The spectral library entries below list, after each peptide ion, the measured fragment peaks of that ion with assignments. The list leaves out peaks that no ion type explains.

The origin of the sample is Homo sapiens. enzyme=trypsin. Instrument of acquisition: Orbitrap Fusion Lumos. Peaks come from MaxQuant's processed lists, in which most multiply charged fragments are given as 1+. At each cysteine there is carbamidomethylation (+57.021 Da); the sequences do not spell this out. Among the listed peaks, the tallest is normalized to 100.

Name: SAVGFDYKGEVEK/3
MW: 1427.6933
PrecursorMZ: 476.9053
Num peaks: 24
120.081 9 Imm-F
129.102 10 y1-H2O
130.086 8 y1-NH3
131.082 33 a2
136.076 5 Imm-Y
147.113 10 y1
157.097 4 VG internal
159.077 20 b2
240.134 2 b3-H2O
258.145 5 b3
276.155 4 y2
279.097 6 DY internal
320.124 4 GFD internal
375.224 3 y3
419.194 4 VGFD internal
504.262 5 y4
561.283 46 y5
689.382 8 y6
852.446 23 y7
967.473 22 y8
1114.542 19 y9
1171.563 100 y10
1270.631 82 y11
1341.666 8 y12
Confidence: secure